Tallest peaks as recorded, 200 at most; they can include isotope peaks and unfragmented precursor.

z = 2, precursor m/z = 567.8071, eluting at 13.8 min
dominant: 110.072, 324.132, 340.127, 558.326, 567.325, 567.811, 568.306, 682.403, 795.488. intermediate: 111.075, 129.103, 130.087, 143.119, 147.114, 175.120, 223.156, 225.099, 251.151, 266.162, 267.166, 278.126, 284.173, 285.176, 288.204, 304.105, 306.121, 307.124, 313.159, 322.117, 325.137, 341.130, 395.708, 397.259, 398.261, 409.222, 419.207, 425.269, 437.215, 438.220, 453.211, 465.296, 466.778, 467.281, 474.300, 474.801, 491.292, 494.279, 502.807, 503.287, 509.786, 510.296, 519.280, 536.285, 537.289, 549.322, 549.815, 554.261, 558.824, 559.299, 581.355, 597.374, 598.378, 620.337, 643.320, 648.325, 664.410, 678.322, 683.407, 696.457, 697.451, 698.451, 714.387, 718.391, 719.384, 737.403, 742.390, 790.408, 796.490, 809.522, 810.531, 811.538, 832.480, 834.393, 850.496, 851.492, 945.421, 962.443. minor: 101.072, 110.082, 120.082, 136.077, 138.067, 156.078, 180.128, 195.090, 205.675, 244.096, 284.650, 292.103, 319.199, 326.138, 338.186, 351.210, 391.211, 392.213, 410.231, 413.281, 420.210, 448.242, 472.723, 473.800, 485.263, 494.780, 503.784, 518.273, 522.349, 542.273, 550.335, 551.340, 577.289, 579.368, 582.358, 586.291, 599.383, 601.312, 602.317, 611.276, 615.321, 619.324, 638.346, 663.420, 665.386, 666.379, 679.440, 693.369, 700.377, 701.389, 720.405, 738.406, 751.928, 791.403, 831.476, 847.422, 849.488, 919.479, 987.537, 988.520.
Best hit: DSHITGVHLR, almost certain
Mass error: +4.8 ppm
Backbone bonds with an ion: 8 of 9
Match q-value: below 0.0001
Protein match: Glyoxalase (C3Y92_05065, A0A4P6HIK6)
Observed mass: 1133.600 Da
Annotation: immonium H = 110.072; immonium H M+1 = 111.075; y1 = 175.120; y2 = 288.204; b3-H2O = 322.117; int. SHI = 338.186; b3 = 340.127; b3 M+1 = 341.130; int. HITG = 409.222; b4 = 453.211; y8²⁺ = 466.778; y8²⁺ M+1 = 467.281; y9²⁺ = 510.296; b5 = 554.261; p-NH3²⁺ = 559.299; p²⁺ = 567.811; y5 = 581.355; y5 M+1 = 582.358; b6 = 611.276; y6 = 682.403; y6 M+1 = 683.407; y7 = 795.488; y7 M+1 = 796.490
Apparently also in the isolation window: RGEAATGVQDAAEETAK (3+, m/z 568.61): y1 = 147.114; y3 = 319.199; y4 = 448.242; y5 = 577.289; b7 = 643.320; y6 = 648.325; b8 = 742.390; y8 = 834.393; y9 = 962.443

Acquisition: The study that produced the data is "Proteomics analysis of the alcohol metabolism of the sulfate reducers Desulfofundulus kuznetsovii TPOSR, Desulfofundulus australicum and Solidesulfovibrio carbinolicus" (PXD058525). Sample details: material: cells; genotype: wild type; treatment: electron donor: methanol; dose: 20 mM; medium: sulfate basal medium with cobalt and vitamin B12; time: mid-exponential phase. Digest: trypsin. Note that the data were acquired on Orbitrap Exploris 480 with HCD fragmentation.